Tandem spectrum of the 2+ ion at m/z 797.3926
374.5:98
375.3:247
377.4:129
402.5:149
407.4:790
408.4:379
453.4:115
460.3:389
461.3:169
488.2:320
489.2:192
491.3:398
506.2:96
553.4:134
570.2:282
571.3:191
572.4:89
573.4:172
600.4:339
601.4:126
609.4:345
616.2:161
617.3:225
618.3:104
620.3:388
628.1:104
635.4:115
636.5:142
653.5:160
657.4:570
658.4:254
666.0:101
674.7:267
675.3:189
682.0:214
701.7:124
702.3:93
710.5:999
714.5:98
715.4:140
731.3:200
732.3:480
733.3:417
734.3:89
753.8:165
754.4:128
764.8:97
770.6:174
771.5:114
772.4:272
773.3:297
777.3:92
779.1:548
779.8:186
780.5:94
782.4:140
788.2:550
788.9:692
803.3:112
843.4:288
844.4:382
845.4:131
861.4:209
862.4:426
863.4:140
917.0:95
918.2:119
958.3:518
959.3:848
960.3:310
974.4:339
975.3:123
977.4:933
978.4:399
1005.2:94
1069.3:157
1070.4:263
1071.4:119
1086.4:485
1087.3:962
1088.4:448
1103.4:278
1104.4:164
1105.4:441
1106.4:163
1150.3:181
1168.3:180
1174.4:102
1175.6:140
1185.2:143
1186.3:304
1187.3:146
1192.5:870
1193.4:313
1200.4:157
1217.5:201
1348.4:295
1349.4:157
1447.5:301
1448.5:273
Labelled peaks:
ion	m/z
y4	491.3
y5 +E	620.3
y7 +EI	862.4
y8 +D	977.4
y9 +K	1105.4
y9++	553.4
y10 +S	1192.5
y11++ +L	653.5
y12++ +G	682.0
y13++ +G	710.5
b6	489.2
b7 +K	617.3
b8 +D	732.3
b9 +E	861.4
b10 +I	974.4
b11 +E	1103.4
b12 +N	1217.5
b12++	609.4
b14 +MV	1447.5
y10-NH3	1175.6
b9-H2O	843.4
y6-H2O or b8-NH3	715.4
precursor-H2O++	788.2
b7 iso1	618.3
y7 iso1	863.4
b10 iso1	975.3
y8 iso1	978.4
b11 iso1	1104.4
y9 iso1	1106.4
y10 iso1	1193.4
b14 iso1	1448.5
What it could be:
* SSGGLSKDEIENMVK - almost certain, 99%
PTMs: none | Formula: C65H112N18O26S | Share of listed intensity explained: 38% | Cleavages seen: 12 of 14 | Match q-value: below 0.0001

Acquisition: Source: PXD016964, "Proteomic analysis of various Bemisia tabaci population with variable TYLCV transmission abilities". Taxonomy: Bemisia tabaci. The sample: material: whole adult insects; medium: cotton seedlings. Digested with trypsin. The experiment used LTQ Orbitrap Velos as its mass spectrometer. Fragment tolerance: 0.5 m/z.